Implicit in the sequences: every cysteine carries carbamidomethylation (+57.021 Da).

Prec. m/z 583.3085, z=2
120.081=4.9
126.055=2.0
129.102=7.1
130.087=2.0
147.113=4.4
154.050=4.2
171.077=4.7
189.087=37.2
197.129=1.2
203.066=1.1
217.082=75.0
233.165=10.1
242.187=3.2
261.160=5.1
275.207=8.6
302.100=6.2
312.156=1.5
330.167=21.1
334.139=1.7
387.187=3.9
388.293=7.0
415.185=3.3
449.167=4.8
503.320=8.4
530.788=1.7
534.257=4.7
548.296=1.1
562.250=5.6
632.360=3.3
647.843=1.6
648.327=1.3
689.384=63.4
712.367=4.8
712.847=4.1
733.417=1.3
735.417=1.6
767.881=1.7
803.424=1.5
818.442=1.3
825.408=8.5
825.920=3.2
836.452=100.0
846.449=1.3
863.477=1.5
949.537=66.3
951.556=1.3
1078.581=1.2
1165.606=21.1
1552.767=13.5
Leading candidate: SELFGEDLKK - 99%
Modifications: none
Theoretical neutral mass: 1164.6027 Da
Precursor mass error: -0.2 ppm
Matched intensity: 87%
Bonds covered: 9 of 9
Organism: Trichoplusia ni
Observed mass: 1164.602 Da
Stretches of unproven order: none
Peak assignments:
- 836.452: y7
- 217.082: b2
- 949.537: y8
- 689.384: y6
- 189.087: a2
- 1165.606: precursor
- 330.167: b3
- 233.165: int(LF-CO)
- 275.207: y2
- 503.320: y4
- 129.102: y1-H2O
- 388.293: y3
- 302.100: int(GED)
- 261.160: int(LF)
- 120.081: imm. F
- 449.167: int(FGED)
- 534.257: b5
- 147.113: y1
- 632.360: y5
- 415.185: int(GEDL)
- 242.187: int(LK)
- 130.087: y1-NH3
- 334.139: int(FGE)
- 530.788: y9-H2O++
- 312.156: b3-H2O
- 818.442: y7-H2O
- 1078.581: y9

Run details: The study's record names Spodoptera frugiperda and Trichoplusia ni. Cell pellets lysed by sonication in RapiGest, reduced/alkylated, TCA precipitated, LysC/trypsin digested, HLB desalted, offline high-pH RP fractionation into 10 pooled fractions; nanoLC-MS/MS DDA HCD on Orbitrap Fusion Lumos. Sample details: strain: High Five; material: cells; extract: tryptic peptides, high pH reversed-phase prefractionated; method: MaxQuant Andromeda peak list, HCD FTMS. Peptides were generated by digestion with trypsin. The software merged each recognised isotope cluster into one peak at charge 1.